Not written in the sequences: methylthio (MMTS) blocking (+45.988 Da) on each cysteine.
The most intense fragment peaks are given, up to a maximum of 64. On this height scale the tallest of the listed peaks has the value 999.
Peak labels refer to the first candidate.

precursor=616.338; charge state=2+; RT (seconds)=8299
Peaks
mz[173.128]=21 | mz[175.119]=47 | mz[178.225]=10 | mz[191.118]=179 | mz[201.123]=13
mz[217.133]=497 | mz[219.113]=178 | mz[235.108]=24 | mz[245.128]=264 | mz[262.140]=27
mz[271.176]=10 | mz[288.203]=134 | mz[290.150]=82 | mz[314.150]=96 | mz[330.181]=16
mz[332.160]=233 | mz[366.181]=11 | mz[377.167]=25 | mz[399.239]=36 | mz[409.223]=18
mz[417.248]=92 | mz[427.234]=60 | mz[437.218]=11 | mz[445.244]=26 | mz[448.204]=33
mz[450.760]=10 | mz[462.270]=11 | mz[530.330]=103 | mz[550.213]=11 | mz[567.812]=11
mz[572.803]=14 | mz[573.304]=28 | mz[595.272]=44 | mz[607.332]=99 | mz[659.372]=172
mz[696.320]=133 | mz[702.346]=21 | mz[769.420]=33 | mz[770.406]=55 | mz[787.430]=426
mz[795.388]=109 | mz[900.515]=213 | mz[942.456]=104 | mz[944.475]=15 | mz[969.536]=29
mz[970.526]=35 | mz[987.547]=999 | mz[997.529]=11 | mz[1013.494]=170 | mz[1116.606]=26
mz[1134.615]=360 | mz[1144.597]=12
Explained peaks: 173.13 [internal-SI-CO] | 175.12 [y1] | 201.12 [internal-SI] | 217.13 [a2] | 235.11 [internal-FS] | 245.13 [b2] | 271.18 [y2-NH3] | 288.20 [y2] | 314.15 [b3-H2O] | 332.16 [b3] | 399.24 [y3-H2O] | 417.25 [y3] | 427.23 [b4-H2O] | 445.24 [b4] | 450.76 [y7++] | 530.33 [y4] | 567.81 [y9++] | 573.30 [b5] | 607.33 [parent-H2O++] | 659.37 [y5] | 702.35 [b6] | 769.42 [y6-H2O] | 770.41 [y6-NH3] | 787.43 [y6] | 900.52 [y7] | 944.48 [b8] | 969.54 [y8-H2O] | 970.53 [y8-NH3] | 987.55 [y8] | 1116.61 [y9-H2O] | 1134.62 [y9]
Interpretation: PFSIQELELR
Match confidence: very likely, 90%
Elemental formula: C56H90N14O17; Explained intensity: 78%; Cleavages seen: 9 of 9; Precursor neutral mass: 1230.661 Da; Order not fixed by the main ion series: none
Probable second peptide in the scan: AFAFVTFADDK [z=2] - 219.11 [b2] | 262.14 [y2] | 290.15 [b3] | 377.17 [y3] | 437.22 [b4] | 448.20 [y4] | 595.27 [y5] | 696.32 [y6] | 795.39 [y7] | 942.46 [y8] | 1013.49 [y9]

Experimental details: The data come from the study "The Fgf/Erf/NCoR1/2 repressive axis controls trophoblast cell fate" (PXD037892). Sample origin: Mus musculus. Sample conditions: strain: TSGFP trophoblast stem cell line; material: trophoblast stem cells; genotype: Tbl1x-3xFlag overexpression; treatment: PD0325901; dose: 3 µM; extract: anti-FLAG co-immunoprecipitation of nuclear extract, on-bead digest; method: Orbitrap Fusion Lumos. Proteins were cut into peptides with trypsin. Peptides were fragmented with HCD.